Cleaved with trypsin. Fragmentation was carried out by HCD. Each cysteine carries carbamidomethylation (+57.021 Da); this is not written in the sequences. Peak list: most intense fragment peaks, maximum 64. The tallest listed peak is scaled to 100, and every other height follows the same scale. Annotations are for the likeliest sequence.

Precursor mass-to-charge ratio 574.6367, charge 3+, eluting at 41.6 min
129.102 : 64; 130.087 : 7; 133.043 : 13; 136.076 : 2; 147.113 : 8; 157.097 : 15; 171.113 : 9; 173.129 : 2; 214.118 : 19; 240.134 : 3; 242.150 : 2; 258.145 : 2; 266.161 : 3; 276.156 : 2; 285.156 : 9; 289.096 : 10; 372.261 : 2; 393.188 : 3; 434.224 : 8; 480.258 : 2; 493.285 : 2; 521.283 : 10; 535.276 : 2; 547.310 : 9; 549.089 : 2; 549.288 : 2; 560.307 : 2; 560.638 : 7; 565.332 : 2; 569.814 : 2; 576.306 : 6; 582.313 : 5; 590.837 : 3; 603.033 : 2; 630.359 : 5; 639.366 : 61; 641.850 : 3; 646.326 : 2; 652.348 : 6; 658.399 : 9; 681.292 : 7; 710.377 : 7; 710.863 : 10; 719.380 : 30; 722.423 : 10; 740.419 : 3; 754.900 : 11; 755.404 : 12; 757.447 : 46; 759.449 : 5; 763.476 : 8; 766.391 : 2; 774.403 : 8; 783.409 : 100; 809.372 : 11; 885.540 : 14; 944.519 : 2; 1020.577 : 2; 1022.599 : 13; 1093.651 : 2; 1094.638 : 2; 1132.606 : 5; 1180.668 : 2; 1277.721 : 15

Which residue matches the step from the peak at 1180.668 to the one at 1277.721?
Difference 97.053, in line with proline (P) (residue mass 97.053).

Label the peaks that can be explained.
y1 147.113 | y2 276.156 | y4 434.224 | y5 547.310 | y7 757.447 | y8 885.540 | y9 1022.599 | y11 1180.668 | y11^2+ 590.837 | y12 1277.721 | y12^2+ 639.366 | y13^2+ 719.380 | y14^2+ 754.900 | y15^2+ 783.409 | b1 157.097 | b2 214.118 | b3 285.156 | y1-NH3 130.087 | y2-H2O 258.145 | y7-NH3 740.419 | y12-H2O^2+ 630.359 | y13-H2O^2+ 710.377 | y13-NH3^2+ 710.863 | y15-H2O^2+ 774.403 | a1 129.102 | internal LG 171.113 | internal HK 266.161 | internal GAC 289.096 | internal PSAH 393.188 | internal PSAHK 521.283 | immonium C(cam) 133.043 | y14^2+ isotope 755.404

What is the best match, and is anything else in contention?
#1 [+43.0058]-IGACPSAHKPLLGTEK 0.99